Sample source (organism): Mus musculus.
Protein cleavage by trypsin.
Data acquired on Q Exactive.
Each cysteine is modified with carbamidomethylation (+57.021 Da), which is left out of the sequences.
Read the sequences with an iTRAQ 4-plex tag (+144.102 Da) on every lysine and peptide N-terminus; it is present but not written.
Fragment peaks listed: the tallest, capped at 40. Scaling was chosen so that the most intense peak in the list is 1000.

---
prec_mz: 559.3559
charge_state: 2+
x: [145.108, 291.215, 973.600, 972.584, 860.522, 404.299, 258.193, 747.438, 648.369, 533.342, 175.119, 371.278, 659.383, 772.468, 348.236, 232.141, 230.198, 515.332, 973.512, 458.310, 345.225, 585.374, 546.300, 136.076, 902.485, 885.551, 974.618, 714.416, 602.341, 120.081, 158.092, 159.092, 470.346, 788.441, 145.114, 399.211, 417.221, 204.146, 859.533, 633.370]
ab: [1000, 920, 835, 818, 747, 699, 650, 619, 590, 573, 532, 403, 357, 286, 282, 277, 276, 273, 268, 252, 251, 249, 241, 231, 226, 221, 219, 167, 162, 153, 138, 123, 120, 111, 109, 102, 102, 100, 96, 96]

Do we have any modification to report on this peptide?
No modification to report.

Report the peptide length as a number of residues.
Number of residues: 7.

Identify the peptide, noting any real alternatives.
IIVDELK (0.99)

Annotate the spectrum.
tag ion (145.108) | y1 (291.215) | y6 (860.522) | y2 (404.299) | b1 (258.193) | y5 (747.438) | y4 (648.369) | y3 (533.342) | b2 (371.278) | a1 (230.198) | y3-H2O (515.332) | b4 (585.374) | b5 (714.416) | b3 (470.346)

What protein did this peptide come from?
Small ribosomal subunit protein RACK1 (Rack1, P68040), residues 265 to 271; the same sequence is also encoded elsewhere (other genes: 1).

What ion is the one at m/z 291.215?
Peak m/z 291.215 -> y1: the last residue (K), charge 1+.

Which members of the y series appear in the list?
y1, y2, y3, y4, y5 and y6.